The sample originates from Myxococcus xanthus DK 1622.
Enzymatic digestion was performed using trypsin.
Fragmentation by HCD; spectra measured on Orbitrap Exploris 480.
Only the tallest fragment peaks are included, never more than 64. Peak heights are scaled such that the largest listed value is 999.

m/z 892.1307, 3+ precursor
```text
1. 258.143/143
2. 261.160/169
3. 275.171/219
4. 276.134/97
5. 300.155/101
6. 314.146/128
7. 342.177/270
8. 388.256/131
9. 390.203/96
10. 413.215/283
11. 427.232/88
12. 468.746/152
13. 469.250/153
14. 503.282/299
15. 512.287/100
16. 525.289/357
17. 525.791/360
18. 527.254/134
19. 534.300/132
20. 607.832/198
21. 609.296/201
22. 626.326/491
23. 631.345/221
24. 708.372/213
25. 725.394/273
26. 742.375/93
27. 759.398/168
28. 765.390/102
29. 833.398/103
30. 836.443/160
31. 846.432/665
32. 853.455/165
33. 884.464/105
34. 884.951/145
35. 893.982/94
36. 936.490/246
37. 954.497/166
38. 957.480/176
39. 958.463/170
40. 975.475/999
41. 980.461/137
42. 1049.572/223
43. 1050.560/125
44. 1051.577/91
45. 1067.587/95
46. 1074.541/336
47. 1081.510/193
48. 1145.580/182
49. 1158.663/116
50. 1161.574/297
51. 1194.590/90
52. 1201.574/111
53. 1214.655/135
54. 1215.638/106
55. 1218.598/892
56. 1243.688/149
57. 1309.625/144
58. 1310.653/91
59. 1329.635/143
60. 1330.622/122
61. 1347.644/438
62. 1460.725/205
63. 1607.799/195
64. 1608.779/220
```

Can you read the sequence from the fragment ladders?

Precursor (3+) at m/z 892.1307: neutral mass 2673.370 Da.

We read the y series from the C-terminus, starting from water plus a proton (19.018):
y2 275.171: +256.153 = perhaps K + Q (order unknown)
y3 388.256: +113.085 = L/I
y4 503.282: +115.026 = D
y5 631.345: +128.063 = Q
y6 759.398: +128.053 = Q
y7 846.432: +87.034 = S
y8 975.475: +129.043 = E
y9 1074.541: +99.066 = V
y10 1161.574: +87.033 = S
y11 1218.598: +57.024 = G
y12 1347.644: +129.046 = E
y13 1460.725: +113.081 = L/I
y14 1607.799: +147.074 = F
Remainder from the last y ion to MH+: 1066.58 = a stretch that the mass alone does not identify

b series (read from the N-terminus; start 1.007, a proton):
b? 342.177: +341.170 = a stretch that the mass alone does not identify
b? 413.215: +71.038 = A
b? 527.254: +114.039 = N
b? 626.326: +99.072 = V
b? 725.394: +99.068 = V
b? 853.455: +128.061 = perhaps Q, or A + G (order unknown)
b? 954.497: +101.042 = T
b? 1067.587: +113.090 = L/I
b? 1214.655: +147.068 = F

Combined: [gap 341.170]ANVV[gap 128.061]TLFLEGSVESQQDL[gap 256.153]. These steps give only the mass of each gap. Mass does not tell L from I, so L stands for either.

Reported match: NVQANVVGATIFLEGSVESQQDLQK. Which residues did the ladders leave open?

- NVQ: calculated 341.170, observed 341.170
- GA: calculated 128.059, observed 128.061
- QK: calculated 256.154, observed 256.153
Peptide mass: 2673.361 Da (calculated).

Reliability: almost certain, 99%
Peak annotations: 975.48: y(8); 1218.60: y(11); 846.43: y(7); 626.33: b(6); 1347.64: y(12); 1074.54: y(9); 503.28: y(4); 1161.57: y(10); 413.22: b(4); 725.39: b(7); 342.18: b(3); 936.49: b(10)-18; 1049.57: b(11)-18; 631.35: y(5); 275.17: y(2); 708.37: b(7)-17; 1460.73: y(13); 609.30: b(6)-17; 1607.80: y(14); 261.16: int. IF; 759.40: y(6); 954.50: b(10); 853.46: b(9); 258.14: y(2)-17; 1329.64: y(12)-18; 1214.66: b(12); 527.25: b(5); 388.26: y(3); 314.15: int. QAN; 1050.56: b(11)-17; 1330.62: y(12)-17; 1201.57: y(11)-17; 765.39: b(8)-17; 300.16: int. LEG; 390.20: int. FLE; 1067.59: b(11); 742.38: y(6)-17